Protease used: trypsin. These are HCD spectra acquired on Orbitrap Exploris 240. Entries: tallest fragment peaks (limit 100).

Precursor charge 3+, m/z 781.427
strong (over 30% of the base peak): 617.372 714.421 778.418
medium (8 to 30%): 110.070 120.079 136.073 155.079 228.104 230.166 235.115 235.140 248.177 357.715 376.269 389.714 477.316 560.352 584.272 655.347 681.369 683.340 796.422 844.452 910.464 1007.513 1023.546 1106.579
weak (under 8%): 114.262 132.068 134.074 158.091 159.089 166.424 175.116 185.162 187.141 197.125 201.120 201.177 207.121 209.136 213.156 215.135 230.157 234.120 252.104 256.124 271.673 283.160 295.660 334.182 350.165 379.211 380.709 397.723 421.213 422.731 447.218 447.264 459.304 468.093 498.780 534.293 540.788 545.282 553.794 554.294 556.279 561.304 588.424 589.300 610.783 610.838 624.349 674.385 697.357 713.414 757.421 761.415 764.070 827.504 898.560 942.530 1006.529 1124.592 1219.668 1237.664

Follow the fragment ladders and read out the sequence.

The neutral mass is 2341.259 Da for the 3+ precursor at m/z 781.427.

Start at 19.018 (water plus a proton) and follow the y series from the C-terminus:
y1 376.269: +357.251 = K(+229.16)
y2 477.316: +101.047 = T
y3 624.349: +147.033 = M(+15.99)
y4 681.369: +57.020 = G
y5 778.418: +97.049 = P
y7 1006.529: +228.111 = a gap that could be D + L/I, or E + V, or M + P
From the final y ion to the whole peptide (MH+): 1335.74 = unidentified residues

b ions read from the N-terminal end; the starting point is a proton (1.007):
b? 350.165: +349.158 = a gap that could be W + Y
b? 447.218: +97.053 = P
b? 584.272: +137.054 = H
b? 683.340: +99.068 = V
b? 796.422: +113.082 = L/I
b? 910.464: +114.042 = N
b? 1023.546: +113.082 = L/I
b? 1124.592: +101.046 = T
b? 1237.664: +113.072 = L/I

From b 1237.664, y 1006.529 and the neutral mass: 99.08 = V

That gives [349.158]PHVLNLTLV[228.111]PGM[Oxidation]TK[TMT6plex]; these steps do not settle the rest. Read L as L or I.

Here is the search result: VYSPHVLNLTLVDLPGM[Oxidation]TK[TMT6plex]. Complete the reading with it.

The gap of 349.158 is VYS, calculated 349.164.
The gap of 228.111 is DL, calculated 228.111.
The whole peptide comes to 2341.292 Da, against 2341.259 measured.

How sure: secure
Ions assigned:
376.269 → y1
477.316 → y2
624.349 → y3
681.369 → y4
778.418 → y5
389.714 → y5^2
1006.529 → y7
350.165 → b3
447.218 → b4
584.272 → b5
683.340 → b6
796.422 → b7
910.464 → b8
1023.546 → b9
1124.592 → b10
1237.664 → b11
459.304 → y2-H2O
230.157 → y2-H2O^2
560.352 → y3-CH4SO
617.372 → y4-CH4SO
714.421 → y5-CH4SO
357.715 → y5-CH4SO^2
380.709 → y5-H2O^2
827.504 → y6-CH4SO
942.530 → y7-CH4SO
1106.579 → b10-H2O
553.794 → b10-H2O^2
1219.668 → b11-H2O
235.140 → a2
556.279 → a5
655.347 → a6
155.079 → int(PG)
185.162 → int(VL-CO)
187.141 → int(LT-CO)
197.125 → int(LT-H2O)
207.121 → int(PH-CO)
213.156 → int(VL)
215.135 → int(LT)
235.115 → int(PH)
334.182 → int(PHV)
421.213 → int(SPHV)
447.264 → int(PHVL)
561.304 → int(PHVLN)
674.385 → int(PHVLNL)
110.070 → H immonium
136.073 → Y immonium
230.166 → tag ion
554.294 → b10-H2O^2 M+1